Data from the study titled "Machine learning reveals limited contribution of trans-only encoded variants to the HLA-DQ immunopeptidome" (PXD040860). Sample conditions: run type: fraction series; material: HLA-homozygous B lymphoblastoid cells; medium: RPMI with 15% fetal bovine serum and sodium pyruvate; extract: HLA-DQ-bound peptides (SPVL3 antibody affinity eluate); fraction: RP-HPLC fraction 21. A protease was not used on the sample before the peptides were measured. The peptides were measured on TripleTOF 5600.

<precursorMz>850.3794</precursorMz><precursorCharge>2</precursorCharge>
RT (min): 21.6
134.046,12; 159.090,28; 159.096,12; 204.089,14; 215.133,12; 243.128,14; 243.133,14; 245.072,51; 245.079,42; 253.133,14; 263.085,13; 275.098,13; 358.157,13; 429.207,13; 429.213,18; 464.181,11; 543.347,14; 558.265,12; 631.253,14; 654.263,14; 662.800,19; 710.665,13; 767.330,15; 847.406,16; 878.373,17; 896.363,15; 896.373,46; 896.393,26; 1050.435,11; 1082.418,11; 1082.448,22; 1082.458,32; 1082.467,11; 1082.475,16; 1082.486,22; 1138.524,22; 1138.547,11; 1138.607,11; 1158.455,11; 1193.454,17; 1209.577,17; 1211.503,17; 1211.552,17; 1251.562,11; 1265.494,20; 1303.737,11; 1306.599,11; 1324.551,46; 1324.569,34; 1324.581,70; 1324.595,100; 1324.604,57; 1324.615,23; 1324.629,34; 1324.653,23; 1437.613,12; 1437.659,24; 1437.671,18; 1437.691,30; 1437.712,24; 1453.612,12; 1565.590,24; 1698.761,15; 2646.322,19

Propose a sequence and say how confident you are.
IEWLESHQDADIED (prob. 99%)

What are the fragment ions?
1324.58 b11; 245.08 y2-H2O; 159.09 imm. W; 1437.66 b12; 1138.52 b9; 662.80 b11 2+; 429.21 b3; 1209.58 b10; 243.13 b2; 358.16 y3-H2O; 263.09 y2; 134.05 y1; 1158.46 y10

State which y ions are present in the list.
y1, y2 and y10.